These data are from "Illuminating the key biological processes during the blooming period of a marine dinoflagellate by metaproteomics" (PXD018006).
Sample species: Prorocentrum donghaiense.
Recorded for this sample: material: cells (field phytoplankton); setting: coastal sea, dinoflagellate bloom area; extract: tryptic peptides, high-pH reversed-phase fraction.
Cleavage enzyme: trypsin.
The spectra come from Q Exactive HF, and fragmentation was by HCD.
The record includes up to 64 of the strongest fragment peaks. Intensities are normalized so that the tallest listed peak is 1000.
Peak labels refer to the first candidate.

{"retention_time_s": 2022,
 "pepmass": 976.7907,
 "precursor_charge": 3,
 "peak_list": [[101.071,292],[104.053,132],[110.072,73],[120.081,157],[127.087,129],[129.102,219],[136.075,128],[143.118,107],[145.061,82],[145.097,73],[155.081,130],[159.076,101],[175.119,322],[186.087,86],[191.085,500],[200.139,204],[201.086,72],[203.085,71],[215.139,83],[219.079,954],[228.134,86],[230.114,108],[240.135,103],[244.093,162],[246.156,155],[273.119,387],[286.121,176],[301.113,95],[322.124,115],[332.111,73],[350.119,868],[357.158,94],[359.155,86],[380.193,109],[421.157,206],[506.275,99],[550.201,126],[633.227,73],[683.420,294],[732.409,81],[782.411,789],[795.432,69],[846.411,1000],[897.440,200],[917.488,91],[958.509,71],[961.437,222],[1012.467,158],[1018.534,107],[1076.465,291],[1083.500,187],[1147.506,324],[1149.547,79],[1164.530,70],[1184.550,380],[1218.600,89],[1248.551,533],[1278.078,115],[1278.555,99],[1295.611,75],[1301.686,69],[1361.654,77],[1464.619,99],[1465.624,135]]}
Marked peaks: 175.119 is y1, 246.156 is y2, 506.275 is y4, 846.411 is y7, 961.437 is y8, 1076.465 is y9, 1147.506 is y10, 1248.551 is y11, 203.085 is b2, 1295.611 is b12, 782.411 is y7-CH4SO, 897.440 is y8-CH4SO, 1012.467 is y9-CH4SO, 1083.500 is y10-CH4SO, 1184.550 is y11-CH4SO, 273.119 is internal-SAN, 101.071 is Q immonium, 104.053 is M immonium, 120.081 is F immonium
Top hit: MAMTETGQGKLFSANITADDPNEM[+15.9949]IAR, probability 90%
Formula: C121H198N34O44S3
Monoisotopic mass: 2927.3463 Da
Precursor error: +1.3 ppm
Matched intensity: 45%
Bond coverage: 10 of 26
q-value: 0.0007
Source protein: ribulose-bisphosphate carboxylase (rbcL, U3NH41)
Location: 217-243
Observed mass: 2927.350 Da